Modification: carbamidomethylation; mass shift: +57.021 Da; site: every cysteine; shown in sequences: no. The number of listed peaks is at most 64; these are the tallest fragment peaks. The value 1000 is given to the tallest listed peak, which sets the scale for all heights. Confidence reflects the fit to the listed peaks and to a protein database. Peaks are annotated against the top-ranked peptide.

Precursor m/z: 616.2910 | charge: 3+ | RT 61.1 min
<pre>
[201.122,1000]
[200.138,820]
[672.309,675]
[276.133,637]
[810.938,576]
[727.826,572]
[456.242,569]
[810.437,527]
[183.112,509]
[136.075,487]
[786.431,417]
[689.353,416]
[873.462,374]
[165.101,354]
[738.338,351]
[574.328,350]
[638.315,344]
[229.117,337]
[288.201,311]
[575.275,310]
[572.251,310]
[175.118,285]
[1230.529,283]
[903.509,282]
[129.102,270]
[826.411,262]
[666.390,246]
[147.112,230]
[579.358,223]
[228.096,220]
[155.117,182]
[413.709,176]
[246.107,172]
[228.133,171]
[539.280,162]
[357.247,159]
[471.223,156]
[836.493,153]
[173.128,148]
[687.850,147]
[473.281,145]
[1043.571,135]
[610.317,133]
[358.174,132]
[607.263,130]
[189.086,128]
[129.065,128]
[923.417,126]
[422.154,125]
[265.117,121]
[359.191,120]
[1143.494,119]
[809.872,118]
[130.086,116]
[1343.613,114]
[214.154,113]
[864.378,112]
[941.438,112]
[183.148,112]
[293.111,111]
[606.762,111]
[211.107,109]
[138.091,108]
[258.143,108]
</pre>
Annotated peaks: y1 175.12 | a2 201.12 | b2-H2O 211.11 | b2 229.12 | b3-H2O 358.17 | y7++ 413.71 | y8++ 471.22 | y4 473.28 | y10++ 572.25 | y5 574.33 | y11-H2O++ 606.76 | y11-H2O++ iso1 607.26 | y12++ 672.31 | y6 689.35 | y13-NH3++ 727.83 | y14++ 809.87 | y7 826.41 | y8 941.44 | y10 1143.49 | y11 1230.53 | y12 1343.61
ID: EVFQISSDDHDTAINR, 99%
Calculated monoisotopic mass: 1845.8493 Da | Backbone bonds with an ion: 10 of 15 | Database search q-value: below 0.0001 | Protein: DCC-interacting protein 13-alpha (APPL1, A0A671X9V0) | Position in protein: 131-146 | Precursor neutral mass: 1845.851 Da
Apparently also in the isolation window: YEEMQSSAGQYGDDLR [z=3] - y2 288.20 | b2 293.11 | b3 422.15 | y5 575.28 | y6 738.34 | y8 923.42

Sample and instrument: Sample from Sparus aurata. Experimental condition: material: skin mucus; treatment: hypoxia. Cleaved with trypsin. Mass spectrometer used: Q Exactive.